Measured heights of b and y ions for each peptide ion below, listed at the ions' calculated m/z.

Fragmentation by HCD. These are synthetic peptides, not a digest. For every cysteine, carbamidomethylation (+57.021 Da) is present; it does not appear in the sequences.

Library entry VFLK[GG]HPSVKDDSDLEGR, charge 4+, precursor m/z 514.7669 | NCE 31
[175.119,90] "y1", [232.140,210] "y2", [247.144,220] "b2", [361.183,270] "y3", [439.881,160] "y12^3",
[462.259,50] "b7^2", [474.267,200] "y4", [517.741,110] "y9^2", [566.280,220] "y14^3", [567.275,60] "y10^2",
[589.294,150] "y5", [603.974,819] "y15^3", [610.791,120] "y11^2", [652.997,999] "y16^3", [659.318,729] "y12^2",
[676.326,220] "y6", [727.847,340] "y13^2", [739.425,80] "b5", [791.353,130] "y7", [848.916,250] "y14^2",
[905.458,70] "y15^2", [906.380,220] "y8", [1034.475,120] "y9"

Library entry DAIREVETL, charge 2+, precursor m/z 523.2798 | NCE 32
[132.102,509] "y1", [187.071,50] "b2", [233.150,360] "y2", [585.299,110] "b5", [684.367,280] "b6",
[746.404,70] "y6", [813.410,999] "b7", [859.488,80] "y7", [914.458,360] "b8"

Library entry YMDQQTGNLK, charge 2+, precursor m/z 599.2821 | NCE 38
[147.113,400] "y1", [260.197,400] "y2", [295.111,300] "b2", [374.240,300] "y3", [410.138,175] "b3",
[431.261,899] "y4", [532.309,999] "y5", [538.197,25] "b4", [660.367,300] "y6", [788.426,225] "y7",
[903.453,674] "y8", [1034.494,150] "y9"

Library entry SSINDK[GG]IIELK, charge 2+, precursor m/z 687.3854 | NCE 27
[147.113,340] "y1", [175.071,160] "b2", [260.197,569] "y2", [288.155,80] "b3", [389.239,589] "y3",
[402.198,90] "b4", [486.790,60] "y7^2", [502.324,490] "y4", [517.225,120] "b5", [543.811,470] "y8^2",
[557.791,20] "b9^2", [600.353,809] "y9^2", [615.408,320] "y5", [643.869,230] "y10^2", [759.363,120] "b6",
[857.545,290] "y6", [872.447,190] "b7", [972.572,450] "y7", [985.531,210] "b8", [1086.615,999] "y8",
[1114.574,200] "b9", [1199.699,120] "y9", [1227.658,120] "b10"

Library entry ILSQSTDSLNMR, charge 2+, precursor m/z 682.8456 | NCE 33
[175.119,140] "y1", [227.175,460] "b2", [306.159,60] "y2", [314.207,70] "b3", [420.202,130] "y3",
[442.266,10] "b4", [526.245,20] "y9^2", [533.286,70] "y4", [620.318,410] "y5", [735.345,230] "y6",
[836.393,350] "y7", [923.425,839] "y8", [1051.484,170] "y9", [1138.516,999] "y10", [1251.600,100] "y11"

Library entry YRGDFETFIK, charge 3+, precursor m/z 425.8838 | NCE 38
[147.113,440] "y1", [204.136,30] "y3^2", [246.614,30] "b4^2", [260.197,250] "y2", [320.172,40] "b2",
[377.193,40] "b3", [407.265,80] "y3", [492.220,999] "b4", [508.313,110] "y4", [637.356,30] "y5",
[639.289,150] "b5", [768.331,60] "b6"

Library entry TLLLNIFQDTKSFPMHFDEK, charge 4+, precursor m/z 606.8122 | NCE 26
[147.113,77] "y1", [215.139,999] "b2", [276.155,269] "y2", [328.223,346] "b3", [441.307,19] "b4",
[452.205,135] "y7^2", [456.220,77] "y11^3", [538.251,58] "y4", [586.271,211] "y14^3", [623.966,115] "y15^3",
[661.980,442] "y16^3", [675.310,96] "y5", [683.827,96] "y11^2", [699.675,557] "y17^3", [737.370,711] "y18^3",
[741.340,135] "y12^2", [805.369,192] "y13^2", [806.350,96] "y6", [809.946,19] "b14^2", [878.904,845] "y14^2",
[903.403,250] "y7", [935.446,269] "y15^2", [992.467,672] "y16^2", [1049.009,115] "y17^2", [1050.471,58] "y8",
[1137.503,19] "y9"